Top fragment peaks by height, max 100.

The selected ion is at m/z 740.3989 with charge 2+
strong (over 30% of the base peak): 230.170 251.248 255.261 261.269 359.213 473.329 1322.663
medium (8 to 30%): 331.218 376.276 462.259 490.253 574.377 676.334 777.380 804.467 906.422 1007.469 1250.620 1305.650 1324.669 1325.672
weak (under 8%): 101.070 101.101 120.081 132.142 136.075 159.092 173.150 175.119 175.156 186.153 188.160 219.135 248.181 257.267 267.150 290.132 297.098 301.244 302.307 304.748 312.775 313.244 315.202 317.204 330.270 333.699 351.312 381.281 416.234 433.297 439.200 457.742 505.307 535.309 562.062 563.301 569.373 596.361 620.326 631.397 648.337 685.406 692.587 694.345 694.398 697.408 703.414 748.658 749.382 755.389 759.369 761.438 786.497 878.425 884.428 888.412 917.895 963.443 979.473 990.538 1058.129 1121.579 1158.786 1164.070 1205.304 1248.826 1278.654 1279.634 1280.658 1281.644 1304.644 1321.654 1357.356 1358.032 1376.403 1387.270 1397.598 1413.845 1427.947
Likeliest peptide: [TMT6plex]-EMWTETPK[TMT6plex]
How sure: confident, 99%
Chemical formula: C61[13C]8H108N12[15N]2O19S
Calculated monoisotopic mass: 1478.7845 Da
Bonds covered: 7 of 7
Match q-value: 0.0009
Measured neutral mass: 1478.783 Da
Stretches of unproven order: none
Identified fragments:
159.092  imm W
230.170  tag ion
331.218  a1
359.213  b1
376.276  y1
462.259  a2
473.329  y2
490.253  b2
574.377  y3
648.337  a3
676.334  b3
685.406  y4-H2O
703.414  y4
749.382  a4
759.369  b4-H2O
777.380  b4
804.467  y5
878.425  a5
888.412  b5-H2O
906.422  b5
979.473  a6
990.538  y6
1007.469  b6
1121.579  y7

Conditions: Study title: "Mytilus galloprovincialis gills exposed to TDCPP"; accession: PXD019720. Sample origin: Mytilus galloprovincialis. The sample: run type: fraction series; material: gills; mixed conditions: control, solvent control (acetone) and TDCPP 10 µg/L at 7 and 28 days; extract: high pH reversed-phase peptide fraction; fraction: fraction 4. Cleaved with trypsin. Spectrometer: LTQ Orbitrap Elite.